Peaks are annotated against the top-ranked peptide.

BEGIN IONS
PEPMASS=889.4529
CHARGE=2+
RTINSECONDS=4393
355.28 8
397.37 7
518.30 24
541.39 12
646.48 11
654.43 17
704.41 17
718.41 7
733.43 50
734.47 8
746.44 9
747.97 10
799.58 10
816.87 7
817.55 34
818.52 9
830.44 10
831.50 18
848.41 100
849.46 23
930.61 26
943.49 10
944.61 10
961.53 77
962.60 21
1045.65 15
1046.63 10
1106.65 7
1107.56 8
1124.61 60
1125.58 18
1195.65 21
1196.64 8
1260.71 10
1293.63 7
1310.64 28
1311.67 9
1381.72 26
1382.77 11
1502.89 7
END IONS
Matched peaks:
848.41,y7
961.53,y8
1124.61,y9
733.43,y6
817.55,b8
1310.64,y11
1381.72,y12
930.61,b9
518.30,y4
849.46,y7 13C
1195.65,y10
962.60,y8 13C
1125.58,y9 13C
654.43,b7
1045.65,b10
1382.77,y12 13C
646.48,y5
747.97,y13 2+
944.61,y8-NH3
830.44,y7-H2O
799.58,b8-H2O
943.49,y8-H2O
1260.71,b12
1046.63,b10 13C
1311.67,y11 13C
818.52,b8 13C
1107.56,y9-NH3
734.47,y6 13C
1196.64,y10 13C
1293.63,y11-NH3
1106.65,y9-H2O
1502.89,b14
397.37,b4
Top hit: VIAIADAYLDSQNQEK (confidence 99%)
Modifications: none | Share of listed intensity explained: 90% | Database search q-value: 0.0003 | Protein: Inositol 2-dehydrogenase (mhp150, Q601Q1) | Protein positions: 30-45 | Species: Mesomycoplasma hyopneumoniae | Observed mass: 1776.891 Da | Residues whose order the peaks leave open: V1-A3, N13-Q14, E15-K16

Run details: Species listed for the study: Mesomycoplasma hyopneumoniae 232 and Mycoplasma feriruminatoris. The peptides come from proteins digested with trypsin. Fragmentation by CID; spectra measured on LTQ Orbitrap Velos. The fragment scans are low resolution (about ±0.5 m/z).